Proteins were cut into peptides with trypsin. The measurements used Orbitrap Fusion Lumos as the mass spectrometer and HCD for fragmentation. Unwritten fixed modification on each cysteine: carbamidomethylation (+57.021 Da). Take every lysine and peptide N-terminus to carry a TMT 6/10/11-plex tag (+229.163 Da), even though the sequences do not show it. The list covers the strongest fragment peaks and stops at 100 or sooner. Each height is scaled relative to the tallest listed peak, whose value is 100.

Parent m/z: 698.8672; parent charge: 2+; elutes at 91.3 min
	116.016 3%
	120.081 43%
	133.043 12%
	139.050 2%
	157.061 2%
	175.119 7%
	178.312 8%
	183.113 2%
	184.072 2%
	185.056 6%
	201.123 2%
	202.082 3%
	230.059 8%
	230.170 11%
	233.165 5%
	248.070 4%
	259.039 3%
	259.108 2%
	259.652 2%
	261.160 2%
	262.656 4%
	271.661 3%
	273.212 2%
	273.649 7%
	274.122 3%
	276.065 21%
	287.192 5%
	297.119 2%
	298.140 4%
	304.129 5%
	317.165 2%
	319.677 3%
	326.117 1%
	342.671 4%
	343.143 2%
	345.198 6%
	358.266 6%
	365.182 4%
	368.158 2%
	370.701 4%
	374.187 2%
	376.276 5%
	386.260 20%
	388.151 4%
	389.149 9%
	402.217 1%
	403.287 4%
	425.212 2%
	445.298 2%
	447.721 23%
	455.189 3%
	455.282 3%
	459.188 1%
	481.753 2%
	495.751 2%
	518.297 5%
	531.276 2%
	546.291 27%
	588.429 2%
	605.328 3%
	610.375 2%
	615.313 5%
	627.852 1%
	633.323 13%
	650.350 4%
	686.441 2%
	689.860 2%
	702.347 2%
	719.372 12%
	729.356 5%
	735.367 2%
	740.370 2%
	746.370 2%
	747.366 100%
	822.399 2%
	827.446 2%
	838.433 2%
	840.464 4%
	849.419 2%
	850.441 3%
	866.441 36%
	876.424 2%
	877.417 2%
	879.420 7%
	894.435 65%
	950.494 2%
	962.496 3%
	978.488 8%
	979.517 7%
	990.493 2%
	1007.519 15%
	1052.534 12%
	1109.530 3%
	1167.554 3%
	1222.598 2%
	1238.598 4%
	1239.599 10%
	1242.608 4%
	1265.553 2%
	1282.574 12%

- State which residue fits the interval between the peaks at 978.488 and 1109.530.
  Peak-to-peak difference 131.042; matches methionine (M), residue mass 131.040.

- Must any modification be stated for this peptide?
  No.

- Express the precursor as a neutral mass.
  1395.720 Da, calculated as (m/z − 1.00728) × 2.

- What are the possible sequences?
  DWGFSGVMLR
Assignment confidence: near certain
Competing matches: nothing close

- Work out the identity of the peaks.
  175.119: y(1) +R | 1052.534: y(9) | 345.198: b(1) +D | 531.276: b(2) +W | 735.367: b(4) +GF | 822.399: b(5) +S | 879.420: b(6) +G | 978.488: b(7) +V | 1109.530: b(8) +M | 402.217: y(3)-17 | 950.494: a(7) | 689.860: precursor-18^2 | 120.081: immonium F | 230.170: tag ion

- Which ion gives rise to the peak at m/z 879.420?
  What appears at m/z 879.420 is b(6), namely the first 6 residues (DWGFSG), charge 1+.

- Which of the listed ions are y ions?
  y1 and y9.

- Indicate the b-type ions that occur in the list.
  b1, b2, b4, b5, b6, b7 and b8.

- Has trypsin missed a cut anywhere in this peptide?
  No missed sites.